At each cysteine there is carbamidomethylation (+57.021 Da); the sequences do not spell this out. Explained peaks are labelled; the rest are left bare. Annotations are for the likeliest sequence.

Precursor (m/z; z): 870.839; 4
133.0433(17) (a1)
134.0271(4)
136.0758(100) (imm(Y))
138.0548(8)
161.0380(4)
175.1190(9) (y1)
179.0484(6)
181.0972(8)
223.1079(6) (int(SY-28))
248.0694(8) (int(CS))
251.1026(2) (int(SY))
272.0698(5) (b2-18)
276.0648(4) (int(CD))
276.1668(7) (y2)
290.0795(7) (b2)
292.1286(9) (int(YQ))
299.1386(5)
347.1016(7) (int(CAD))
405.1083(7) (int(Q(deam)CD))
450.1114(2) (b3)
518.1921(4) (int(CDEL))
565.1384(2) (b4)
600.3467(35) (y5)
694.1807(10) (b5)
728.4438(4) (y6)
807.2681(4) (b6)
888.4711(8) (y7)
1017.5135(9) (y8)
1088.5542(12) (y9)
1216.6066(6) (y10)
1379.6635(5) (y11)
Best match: CQ(deam)CDELCSYYQSCCADYQAECKPQVTR (confident)
Modifications: deamidation on Q2; Molecular formula: C139H210N40O53S6; Monoisotopic mass: 3479.3291 Da; Share of listed intensity explained: 89%; Backbone bonds with an ion: 14 of 26; Order not fixed by the main ion series: C1-Q2, C7-D16, P23-V25

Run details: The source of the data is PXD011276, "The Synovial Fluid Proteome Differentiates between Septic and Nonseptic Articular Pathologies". Sampled organism(s): Equus caballus. Sample conditions: material: synovial fluid; health: healthy; collection: post mortem, abattoir; extract: ProteoMiner low-abundance protein enrichment, on-bead tryptic digest. The proteins underwent trypsin digestion. The instrument in this experiment was Q Exactive.